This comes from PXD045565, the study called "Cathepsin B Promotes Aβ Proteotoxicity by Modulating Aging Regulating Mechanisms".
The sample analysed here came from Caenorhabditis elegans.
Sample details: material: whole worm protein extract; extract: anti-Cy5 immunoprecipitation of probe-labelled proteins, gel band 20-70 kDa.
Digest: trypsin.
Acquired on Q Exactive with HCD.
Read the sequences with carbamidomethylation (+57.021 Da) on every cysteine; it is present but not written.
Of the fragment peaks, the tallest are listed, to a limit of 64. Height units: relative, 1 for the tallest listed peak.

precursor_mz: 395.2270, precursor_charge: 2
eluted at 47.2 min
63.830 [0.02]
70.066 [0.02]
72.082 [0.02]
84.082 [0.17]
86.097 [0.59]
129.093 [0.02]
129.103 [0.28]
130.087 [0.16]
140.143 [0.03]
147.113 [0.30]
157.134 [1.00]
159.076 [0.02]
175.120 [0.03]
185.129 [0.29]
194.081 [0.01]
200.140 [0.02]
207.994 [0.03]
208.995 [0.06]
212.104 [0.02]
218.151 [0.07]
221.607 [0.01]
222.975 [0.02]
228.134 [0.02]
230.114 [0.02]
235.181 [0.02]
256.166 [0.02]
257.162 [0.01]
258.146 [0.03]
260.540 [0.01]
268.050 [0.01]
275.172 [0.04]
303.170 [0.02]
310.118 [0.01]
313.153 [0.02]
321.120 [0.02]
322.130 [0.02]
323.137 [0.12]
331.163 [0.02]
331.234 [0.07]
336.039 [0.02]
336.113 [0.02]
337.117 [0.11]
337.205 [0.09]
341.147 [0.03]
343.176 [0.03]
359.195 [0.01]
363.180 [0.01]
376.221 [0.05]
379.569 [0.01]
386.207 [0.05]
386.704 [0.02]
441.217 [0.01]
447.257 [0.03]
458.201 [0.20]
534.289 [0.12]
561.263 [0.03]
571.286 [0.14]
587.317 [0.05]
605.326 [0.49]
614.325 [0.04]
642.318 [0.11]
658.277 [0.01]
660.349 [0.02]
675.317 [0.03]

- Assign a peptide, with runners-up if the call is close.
  AIASATQK (high, 99%)

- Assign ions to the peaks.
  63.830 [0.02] ?
70.066 [0.02] ?
72.082 [0.02] ?
84.082 [0.17] imm K-NH3
86.097 [0.59] imm L/I
129.093 [0.02] ?
129.103 [0.28] y1-H2O
130.087 [0.16] y1-NH3
140.143 [0.03] ?
147.113 [0.30] y1
157.134 [1.00] a2
159.076 [0.02] int(AS)
175.120 [0.03] ?
185.129 [0.29] b2
194.081 [0.01] ?
200.140 [0.02] ?
207.994 [0.03] ?
208.995 [0.06] ?
212.104 [0.02] int(TQ-H2O)
218.151 [0.07] ?
221.607 [0.01] ?
222.975 [0.02] ?
228.134 [0.02] ?
230.114 [0.02] int(TQ)
235.181 [0.02] ?
256.166 [0.02] b3
257.162 [0.01] y2-H2O
258.146 [0.03] y2-NH3
260.540 [0.01] ?
268.050 [0.01] ?
275.172 [0.04] y2
303.170 [0.02] y6²⁺
310.118 [0.01] ?
313.153 [0.02] ?
321.120 [0.02] ?
322.130 [0.02] ?
323.137 [0.12] ?
331.163 [0.02] int(ASAT)
331.234 [0.07] ?
336.039 [0.02] ?
336.113 [0.02] ?
337.117 [0.11] ?
337.205 [0.09] ?
341.147 [0.03] ?
343.176 [0.03] ?
359.195 [0.01] y3-NH3
363.180 [0.01] ?
376.221 [0.05] y3
379.569 [0.01] ?
386.207 [0.05] ?
386.704 [0.02] ?
441.217 [0.01] ?
447.257 [0.03] y4
458.201 [0.20] ?
534.289 [0.12] y5
561.263 [0.03] ?
571.286 [0.14] ?
587.317 [0.05] y6-H2O
605.326 [0.49] y6
614.325 [0.04] ?
642.318 [0.11] ?
658.277 [0.01] ?
660.349 [0.02] ?
675.317 [0.03] ?

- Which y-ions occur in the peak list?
  y1, y2, y3, y4, y5 and y6.

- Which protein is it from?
  Fructose-1,6-bisphosphatase isozyme 2 (fbp-1, G5EBJ7), residues 48 to 55.